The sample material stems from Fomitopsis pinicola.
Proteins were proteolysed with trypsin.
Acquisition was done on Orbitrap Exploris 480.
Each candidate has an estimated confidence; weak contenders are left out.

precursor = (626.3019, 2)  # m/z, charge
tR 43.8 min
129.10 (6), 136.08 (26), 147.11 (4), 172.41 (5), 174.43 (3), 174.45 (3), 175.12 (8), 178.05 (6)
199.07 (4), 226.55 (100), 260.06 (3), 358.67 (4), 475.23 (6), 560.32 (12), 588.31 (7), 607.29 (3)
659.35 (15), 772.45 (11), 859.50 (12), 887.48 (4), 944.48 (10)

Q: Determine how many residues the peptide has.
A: It has 12 residues.

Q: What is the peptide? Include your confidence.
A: GSYGDLALANDR - 0.99

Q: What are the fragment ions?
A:
136.08,Imm-Y
175.12,y1
475.23,y4
588.31,y5
659.35,y6
887.48,y8
944.48,y9

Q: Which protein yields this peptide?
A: FAD dependent oxidoreductase domain-containing protein (FOMPIDRAFT_1143829, S8EC61, Fomitopsis schrenkii), residues 92 to 103.

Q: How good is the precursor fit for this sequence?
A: The error is +0.1 ppm relative to the theoretical m/z of 626.3018.

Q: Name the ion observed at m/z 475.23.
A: The ion y4 accounts for m/z 475.23: the last 4 residues (ANDR), charge 1+.